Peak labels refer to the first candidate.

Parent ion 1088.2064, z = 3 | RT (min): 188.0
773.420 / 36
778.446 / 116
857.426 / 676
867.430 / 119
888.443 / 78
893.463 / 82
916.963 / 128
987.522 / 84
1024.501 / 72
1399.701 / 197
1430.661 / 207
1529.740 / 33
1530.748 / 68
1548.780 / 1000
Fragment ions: 778.446: y8; 893.463: y9; 1024.501: y10; 1430.661: y13; 1529.740: y14; 867.430: b15(2+); 916.963: b16(2+)
First choice: VGEQIC(cam)KDLHDKNPVVFC(cam)VMN(deam)GGLIFSGK
Match confidence: 55%
Next best: none in contention

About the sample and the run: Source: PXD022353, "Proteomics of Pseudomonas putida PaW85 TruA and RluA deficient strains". The material is from Pseudomonas putida KT2440. Sample details: strain: PaW85 (KT2440 isogenic); material: whole cells; genotype: rluA deletion; medium: M9 glucose + casamino acids; time: mid-log phase. Peptides were produced with trypsin as the protease. Instrument = LTQ Orbitrap XL.